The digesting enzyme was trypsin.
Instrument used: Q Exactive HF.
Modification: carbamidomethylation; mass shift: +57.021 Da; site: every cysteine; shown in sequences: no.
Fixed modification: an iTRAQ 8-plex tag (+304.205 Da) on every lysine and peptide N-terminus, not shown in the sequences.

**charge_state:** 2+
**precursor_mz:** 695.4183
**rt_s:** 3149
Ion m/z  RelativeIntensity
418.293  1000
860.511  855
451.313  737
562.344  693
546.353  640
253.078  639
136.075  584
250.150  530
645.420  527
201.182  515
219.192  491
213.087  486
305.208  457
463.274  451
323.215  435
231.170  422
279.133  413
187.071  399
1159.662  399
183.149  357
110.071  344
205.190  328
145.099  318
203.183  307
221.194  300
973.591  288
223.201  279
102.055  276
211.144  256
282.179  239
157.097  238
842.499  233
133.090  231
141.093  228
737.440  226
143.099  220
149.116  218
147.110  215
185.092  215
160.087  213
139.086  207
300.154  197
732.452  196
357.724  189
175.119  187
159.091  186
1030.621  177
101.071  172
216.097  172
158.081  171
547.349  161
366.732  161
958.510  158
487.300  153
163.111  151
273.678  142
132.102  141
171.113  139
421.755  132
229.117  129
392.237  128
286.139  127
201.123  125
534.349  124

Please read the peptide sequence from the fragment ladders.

Precursor m/z 695.4183 at 2+ works out to 1388.822 Da neutral mass.

b series (read from the N-terminus; start 1.007, a proton):
b1 418.293: +417.286 = L/I with the terminal +304.21
b2 546.353: +128.060 = Q
b3 645.420: +99.067 = V
b4 732.452: +87.032 = S
b5 860.511: +128.059 = Q
b6 973.591: +113.080 = L/I
b7 1030.621: +57.030 = G
b8 1159.662: +129.041 = E
Step from the last b ion to MH+ less water: 212.16 = perhaps L/I + V (order unknown)

Sequence with mass gaps: LQVSQLGE{212.16}. I and L are not distinguished.

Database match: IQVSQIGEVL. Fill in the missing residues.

212.16 Da is VL, whose residues add up to 212.152.
Total: 1388.818 Da calculated, 1388.822 Da from the precursor.

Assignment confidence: near certain, 99%
Assignments:
132.102: y1
231.170: y2
418.293: b1
546.353: b2
645.420: b3
732.452: b4
860.511: b5
973.591: b6
1030.621: b7
1159.662: b8
842.499: b5-H2O
286.139: internal-GEV
300.154: internal-IGE
101.071: Imm-Q
102.055: Imm-E